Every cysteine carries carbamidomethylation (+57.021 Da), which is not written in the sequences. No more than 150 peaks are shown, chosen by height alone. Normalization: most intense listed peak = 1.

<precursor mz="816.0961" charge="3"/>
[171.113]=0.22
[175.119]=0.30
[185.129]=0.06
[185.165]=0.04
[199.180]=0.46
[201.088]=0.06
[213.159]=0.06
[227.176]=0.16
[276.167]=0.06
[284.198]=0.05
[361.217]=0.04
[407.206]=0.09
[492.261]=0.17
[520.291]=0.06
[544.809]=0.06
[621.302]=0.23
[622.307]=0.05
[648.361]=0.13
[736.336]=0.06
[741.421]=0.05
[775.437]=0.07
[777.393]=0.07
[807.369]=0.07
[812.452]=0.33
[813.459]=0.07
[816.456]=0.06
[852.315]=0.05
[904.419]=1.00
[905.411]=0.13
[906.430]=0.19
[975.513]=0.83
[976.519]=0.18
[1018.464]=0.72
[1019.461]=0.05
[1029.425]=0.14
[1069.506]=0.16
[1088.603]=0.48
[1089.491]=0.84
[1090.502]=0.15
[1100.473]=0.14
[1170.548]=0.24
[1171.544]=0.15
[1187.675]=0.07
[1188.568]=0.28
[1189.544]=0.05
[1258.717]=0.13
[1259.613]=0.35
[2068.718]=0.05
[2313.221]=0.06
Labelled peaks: y1 +R = 175.119, y3 +SV = 361.217, y4 +M = 492.261, y5 +E = 621.302, y6 +D = 736.336, y7 +A = 807.369, y8 +P = 904.419, y9 +N = 1018.464, y10 +A = 1089.491, y11 +V = 1188.568, y12 +A = 1259.613, b2 +AE = 201.088, b7 = 741.421, b8 +A = 812.452, b9 +Y = 975.513, b10 +L = 1088.603, b10++ = 544.809, b11 +V = 1187.675, b12 +A = 1258.717, y11-H2O = 1170.548, int VA = 171.113, int AL = 185.129, int LV-CO = 185.165, int LV = 213.159, int LVA = 284.198, y5 isotope = 622.307, b8 isotope = 813.459, b9 isotope = 976.519, y9 isotope = 1019.461, y10 isotope = 1090.502, y11-H2O isotope = 1171.544
Best candidate: AEIKDALAYLVAVANPADEMSVR
Conf.: 0.95
Modifications: none
Calculated mass: 2445.2574 Da
Precursor error: +3.7 ppm
Measured neutral mass: 2445.266 Da
Order not fixed by the main ion series: A1-E2, I3-L7, S21-V22

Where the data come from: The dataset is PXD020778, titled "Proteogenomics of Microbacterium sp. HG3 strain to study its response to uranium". Species of origin: Microbacterium sp. Conditions of this sample: strain: HG3. Proteins were digested with trypsin. Instrument: Q Exactive HF.